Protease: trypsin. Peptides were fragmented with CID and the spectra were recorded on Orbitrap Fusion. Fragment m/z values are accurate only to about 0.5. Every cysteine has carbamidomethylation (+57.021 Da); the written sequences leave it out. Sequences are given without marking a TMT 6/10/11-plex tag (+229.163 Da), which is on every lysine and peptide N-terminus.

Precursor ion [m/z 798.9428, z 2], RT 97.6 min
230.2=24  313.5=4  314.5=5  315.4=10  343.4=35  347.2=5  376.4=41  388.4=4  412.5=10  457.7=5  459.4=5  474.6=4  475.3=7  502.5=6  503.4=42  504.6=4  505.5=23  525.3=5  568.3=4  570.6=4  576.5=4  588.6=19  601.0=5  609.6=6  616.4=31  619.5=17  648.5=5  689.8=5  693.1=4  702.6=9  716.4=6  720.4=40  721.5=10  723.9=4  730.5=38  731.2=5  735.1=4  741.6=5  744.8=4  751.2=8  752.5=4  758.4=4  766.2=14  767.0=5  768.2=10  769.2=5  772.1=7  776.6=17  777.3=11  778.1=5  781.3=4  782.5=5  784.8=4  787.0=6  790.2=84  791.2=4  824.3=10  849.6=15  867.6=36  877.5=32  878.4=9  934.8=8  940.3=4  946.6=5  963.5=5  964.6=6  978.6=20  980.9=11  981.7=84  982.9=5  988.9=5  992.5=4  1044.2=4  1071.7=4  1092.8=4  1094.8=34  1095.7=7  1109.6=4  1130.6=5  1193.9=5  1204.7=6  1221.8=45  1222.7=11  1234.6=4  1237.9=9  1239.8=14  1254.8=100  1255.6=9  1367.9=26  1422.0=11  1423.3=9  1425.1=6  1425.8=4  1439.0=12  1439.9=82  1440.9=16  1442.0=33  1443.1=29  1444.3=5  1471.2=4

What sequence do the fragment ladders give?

The uncharged mass of the precursor at m/z 798.9428 (2+) is 1595.871 Da.

y ladder (C-terminus first), start = water + proton (19.018):
y1 376.4: +357.4 = K(+229.16)
y2 505.5: +129.1 = E
y3 619.5: +114.0 = N
y4 720.4: +100.9 = T
y5 867.6: +147.2 = F
y6 981.7: +114.1 = N
y7 1094.8: +113.1 = L/I
y8 1254.8: +160.0 = C(+57.02)
Remaining mass between the last y ion and MH+: 342.1 = L/I with the terminal +229.16

b series (read from the N-terminus; start 1.007, a proton):
b1 343.4: +342.4 = L/I with the terminal +229.16
b2 503.4: +160.0 = C(+57.02)
b3 616.4: +113.0 = L/I
b4 730.5: +114.1 = N
b5 877.5: +147.0 = F
b6 978.6: +101.1 = T
b7 1092.8: +114.2 = N
b8 1221.8: +129.0 = E
The gap from the last b ion to the whole peptide (MH+, less water) is 357.1, which corresponds to K(+229.16)

The peptide that matches is LCINFTNEK, with a calculated mass of 1595.875 Da. The ladders do not distinguish L from I.

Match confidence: 0.99
Peak annotations:
y8 1254.8
y6 981.7
precursor-H2O++ 790.2
b8 1221.8
b2 503.4
y1 376.4
y4 720.4
b4 730.5
y5 867.6
b1 343.4
y7 1094.8
b5 877.5
b3 616.4
y2 505.5
b6 978.6
a3 588.6
y3 619.5
y5-H2O or a5 849.6
b8 13C 1222.7
y4 13C 721.5
a1 315.4
b5 13C 878.4
y8 13C 1255.6
y4-H2O or a4 702.6
y7 13C 1095.7
a2 475.3
y6-NH3 964.6
b8-NH3 1204.7
y6 13C 982.9
b2 13C 504.6
b7 1092.8